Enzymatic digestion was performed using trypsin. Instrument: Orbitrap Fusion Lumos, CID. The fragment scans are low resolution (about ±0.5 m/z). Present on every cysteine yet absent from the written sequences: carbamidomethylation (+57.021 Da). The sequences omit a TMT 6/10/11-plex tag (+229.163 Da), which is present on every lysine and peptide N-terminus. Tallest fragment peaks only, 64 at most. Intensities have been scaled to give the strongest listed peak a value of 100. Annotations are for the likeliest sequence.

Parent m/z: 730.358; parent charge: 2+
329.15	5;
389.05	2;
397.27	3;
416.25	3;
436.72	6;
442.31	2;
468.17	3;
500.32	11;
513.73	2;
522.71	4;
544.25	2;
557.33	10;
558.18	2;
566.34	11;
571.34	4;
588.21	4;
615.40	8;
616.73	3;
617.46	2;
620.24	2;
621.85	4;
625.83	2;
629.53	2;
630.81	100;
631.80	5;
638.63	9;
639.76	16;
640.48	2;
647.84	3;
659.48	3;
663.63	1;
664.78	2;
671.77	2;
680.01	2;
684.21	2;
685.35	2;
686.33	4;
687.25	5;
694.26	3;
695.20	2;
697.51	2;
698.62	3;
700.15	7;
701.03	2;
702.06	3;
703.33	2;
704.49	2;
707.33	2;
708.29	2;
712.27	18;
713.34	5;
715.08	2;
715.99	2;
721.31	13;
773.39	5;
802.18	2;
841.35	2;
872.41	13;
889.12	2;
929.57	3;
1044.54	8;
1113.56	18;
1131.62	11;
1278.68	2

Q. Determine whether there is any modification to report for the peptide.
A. No modifications to list.

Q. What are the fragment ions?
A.
m/z 329.15: y2+ +FY
m/z 416.25: y3+ +S
m/z 588.21: y5+ +GD
m/z 687.25: y6+ +V
m/z 442.31: b2+ +IV
m/z 571.34: b3+ +E
m/z 773.39: b5+ +SD
m/z 872.41: b6+ +V
m/z 929.57: b7+ +G
m/z 1044.54: b8+ +D
m/z 1131.62: b9+ +S
m/z 1113.56: b9-H2O+
m/z 721.31: precursor-H2O++

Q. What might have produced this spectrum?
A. {"IVESDVGDSFY": "99%"}

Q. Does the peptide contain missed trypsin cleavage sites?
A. Missed cleavages: none.

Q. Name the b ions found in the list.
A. b2, b3, b5, b6, b7, b8 and b9.